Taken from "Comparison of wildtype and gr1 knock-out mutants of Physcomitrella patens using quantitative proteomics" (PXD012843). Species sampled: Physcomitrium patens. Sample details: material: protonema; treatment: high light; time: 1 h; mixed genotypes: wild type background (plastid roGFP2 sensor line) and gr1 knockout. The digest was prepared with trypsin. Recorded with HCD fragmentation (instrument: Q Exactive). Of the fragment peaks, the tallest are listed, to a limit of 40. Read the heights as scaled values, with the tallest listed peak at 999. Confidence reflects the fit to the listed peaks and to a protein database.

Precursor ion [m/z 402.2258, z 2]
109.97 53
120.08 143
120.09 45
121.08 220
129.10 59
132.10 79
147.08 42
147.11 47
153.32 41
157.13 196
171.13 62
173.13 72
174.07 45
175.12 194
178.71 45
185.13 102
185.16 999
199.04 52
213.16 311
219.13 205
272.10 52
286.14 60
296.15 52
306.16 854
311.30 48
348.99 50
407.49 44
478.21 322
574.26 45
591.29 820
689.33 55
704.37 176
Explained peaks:
m/z 175.12: y1+
m/z 185.16: a2+
m/z 213.16: b2+
m/z 286.14: internal LGD
m/z 296.15: y5++
m/z 306.16: y2+
m/z 478.21: y4+
m/z 574.26: y5-NH3+
m/z 591.29: y5+
m/z 704.37: y6+
First choice: VLLGDMR
How sure: 99%
Mods: none
Formula: C34H62N10O10S
Theoretical neutral mass: 802.4371 Da
Precursor mass error: -0.1 ppm
Bonds covered: 5 of 6
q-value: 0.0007